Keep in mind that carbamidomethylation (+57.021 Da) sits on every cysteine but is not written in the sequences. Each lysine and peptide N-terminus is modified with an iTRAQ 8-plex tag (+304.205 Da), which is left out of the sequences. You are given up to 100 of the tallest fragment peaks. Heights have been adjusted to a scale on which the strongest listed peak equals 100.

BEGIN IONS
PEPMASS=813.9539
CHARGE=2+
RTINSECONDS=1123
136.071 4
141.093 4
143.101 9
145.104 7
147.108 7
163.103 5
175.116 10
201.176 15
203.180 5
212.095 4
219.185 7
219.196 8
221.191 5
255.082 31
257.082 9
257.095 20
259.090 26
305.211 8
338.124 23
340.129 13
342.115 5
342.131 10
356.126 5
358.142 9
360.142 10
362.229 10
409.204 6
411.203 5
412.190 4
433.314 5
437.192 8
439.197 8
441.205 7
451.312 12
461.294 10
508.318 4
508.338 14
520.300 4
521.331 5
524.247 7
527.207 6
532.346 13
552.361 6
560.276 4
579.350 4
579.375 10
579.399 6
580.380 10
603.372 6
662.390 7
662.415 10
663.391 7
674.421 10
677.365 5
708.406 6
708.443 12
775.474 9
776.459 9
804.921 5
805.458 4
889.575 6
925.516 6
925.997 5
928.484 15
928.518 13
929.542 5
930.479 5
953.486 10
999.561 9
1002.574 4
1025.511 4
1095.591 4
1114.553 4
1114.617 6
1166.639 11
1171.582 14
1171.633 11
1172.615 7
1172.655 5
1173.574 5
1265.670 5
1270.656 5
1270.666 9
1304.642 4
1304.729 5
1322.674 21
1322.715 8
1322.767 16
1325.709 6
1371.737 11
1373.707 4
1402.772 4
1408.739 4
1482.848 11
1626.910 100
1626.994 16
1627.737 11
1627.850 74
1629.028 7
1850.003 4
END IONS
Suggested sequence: GVAAAPVTNFYGR
Confidence: 0.90
Close rivals: nothing close
PTMs: only the fixed ones
Annotation:
* 175.116 = y1
* 305.211 = whole tag
* 362.229 = b1
* 433.314 = a2
* 461.294 = b2
* 532.346 = b3
* 603.372 = b4
* 674.421 = b5
* 953.486 = y8
* 1265.670 = y12

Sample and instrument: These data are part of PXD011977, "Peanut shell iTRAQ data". The sample was prepared from Arachis hypogaea. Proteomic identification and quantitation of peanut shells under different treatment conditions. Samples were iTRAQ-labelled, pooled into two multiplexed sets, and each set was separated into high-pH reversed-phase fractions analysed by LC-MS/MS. The sample: run type: fraction series; material: shell; extract: high-pH reversed-phase peptide fraction; itraq channels: mixed treatment conditions. The sample was digested using trypsin. The spectra were recorded on TripleTOF 5600.